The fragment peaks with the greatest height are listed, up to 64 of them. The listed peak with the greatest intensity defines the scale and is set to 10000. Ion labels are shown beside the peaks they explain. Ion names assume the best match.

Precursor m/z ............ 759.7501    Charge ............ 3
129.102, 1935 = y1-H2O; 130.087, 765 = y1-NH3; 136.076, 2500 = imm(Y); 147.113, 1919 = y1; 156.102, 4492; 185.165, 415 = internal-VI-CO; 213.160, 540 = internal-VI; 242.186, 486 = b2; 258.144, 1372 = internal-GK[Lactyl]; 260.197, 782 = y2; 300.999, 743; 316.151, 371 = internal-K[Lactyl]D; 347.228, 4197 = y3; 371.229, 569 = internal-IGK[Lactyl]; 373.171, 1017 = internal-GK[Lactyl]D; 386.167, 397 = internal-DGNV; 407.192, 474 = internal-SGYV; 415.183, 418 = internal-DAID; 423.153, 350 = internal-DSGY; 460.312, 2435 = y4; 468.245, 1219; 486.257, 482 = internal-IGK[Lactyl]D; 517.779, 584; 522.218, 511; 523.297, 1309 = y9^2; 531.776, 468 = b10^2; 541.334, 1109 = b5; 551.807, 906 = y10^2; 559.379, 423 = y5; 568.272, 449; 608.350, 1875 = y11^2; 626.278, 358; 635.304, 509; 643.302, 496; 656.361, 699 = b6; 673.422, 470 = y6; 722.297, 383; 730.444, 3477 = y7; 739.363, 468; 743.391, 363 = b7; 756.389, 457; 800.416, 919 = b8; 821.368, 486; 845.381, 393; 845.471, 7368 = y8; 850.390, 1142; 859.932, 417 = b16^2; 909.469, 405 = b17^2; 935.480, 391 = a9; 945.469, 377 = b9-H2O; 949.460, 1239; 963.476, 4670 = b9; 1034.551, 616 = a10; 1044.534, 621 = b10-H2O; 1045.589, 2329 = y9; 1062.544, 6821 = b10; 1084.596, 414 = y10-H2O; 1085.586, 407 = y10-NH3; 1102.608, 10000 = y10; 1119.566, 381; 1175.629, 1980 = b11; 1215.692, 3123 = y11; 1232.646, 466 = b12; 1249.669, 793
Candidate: IKDAIDSGYVIGK[Lactyl]DGNVISIK
Reliability: 0.90
Modifications: lactylation on K13
Calculated mass: 2276.2264 Da
Share of listed intensity explained: 83%
Backbone bonds with an ion: 17 of 20
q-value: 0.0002
Order not fixed by the main ion series: I1-K2, D3-I5

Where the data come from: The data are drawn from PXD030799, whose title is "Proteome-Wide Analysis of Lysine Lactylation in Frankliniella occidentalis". Species sampled: Frankliniella sp. BIOUG14947-G11. Sample conditions: material: whole insect; extract: anti-lactyllysine immunoaffinity enrichment. Enzyme used for proteolysis: trypsin. Data were collected with HCD fragmentation on Q Exactive HF.